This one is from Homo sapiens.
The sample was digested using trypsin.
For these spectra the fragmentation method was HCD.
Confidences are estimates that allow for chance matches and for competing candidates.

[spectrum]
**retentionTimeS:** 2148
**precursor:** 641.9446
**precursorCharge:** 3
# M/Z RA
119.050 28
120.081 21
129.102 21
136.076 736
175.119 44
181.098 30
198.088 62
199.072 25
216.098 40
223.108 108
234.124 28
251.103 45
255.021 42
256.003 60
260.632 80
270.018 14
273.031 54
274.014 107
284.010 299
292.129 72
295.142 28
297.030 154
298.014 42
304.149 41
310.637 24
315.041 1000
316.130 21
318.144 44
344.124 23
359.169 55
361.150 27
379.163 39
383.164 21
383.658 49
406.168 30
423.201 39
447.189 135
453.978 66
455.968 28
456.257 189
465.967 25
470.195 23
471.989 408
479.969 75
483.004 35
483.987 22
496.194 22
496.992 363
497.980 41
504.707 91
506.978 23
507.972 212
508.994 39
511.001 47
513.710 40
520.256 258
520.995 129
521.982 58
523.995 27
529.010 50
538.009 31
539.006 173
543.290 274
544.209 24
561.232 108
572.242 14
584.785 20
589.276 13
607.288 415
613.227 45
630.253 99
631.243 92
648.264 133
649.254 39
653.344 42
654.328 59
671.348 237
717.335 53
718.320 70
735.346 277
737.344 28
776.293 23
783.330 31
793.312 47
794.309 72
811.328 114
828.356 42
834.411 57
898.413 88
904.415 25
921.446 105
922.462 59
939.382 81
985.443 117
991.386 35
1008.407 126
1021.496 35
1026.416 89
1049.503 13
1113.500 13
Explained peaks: y1 +R 175.119, y3 +TM(ox) 423.201, y4 +P 520.256, y4 2+ 260.632, y5 +S 607.288, y5 2+ 304.149, y6 +Q 735.346, y7 +Y 898.413, y8 +S 985.443, y9 +Q 1113.500, b3 +PGY 318.144, b4 +E 447.189, b5 +N 561.232, b6 +S 648.264, b7 +Y 811.328, b8 +Q 939.382, b9 +S 1026.416, y4-CH4SO 456.257, y5-CH4SO 543.290, y5-H2O 589.276, y5-H2O 2+ 295.142, y6-CH4SO 671.348, y6-H2O 717.335, y6-NH3 718.320, y6-H2O 2+ 359.169, y7-CH4SO 834.411, y8-CH4SO 921.446, y9-CH4SO 1049.503, b5-NH3 544.209, b6-H2O 630.253, b6-NH3 631.243, b7-H2O 793.312, b9-H2O 1008.407, a7 783.330, int(SYQ-H2O) 361.150, int(SYQ) 379.163, imm Y 136.076
Top candidate: PGYENSYQSYQSPTM(ox)R
Probability correct: 99%
Modifications: oxidation on M15 | Chemical formula: C82H118N22O30S | Theoretical neutral mass: 1922.8105 Da | Organism: Homo sapiens | Observed mass: 1922.812 Da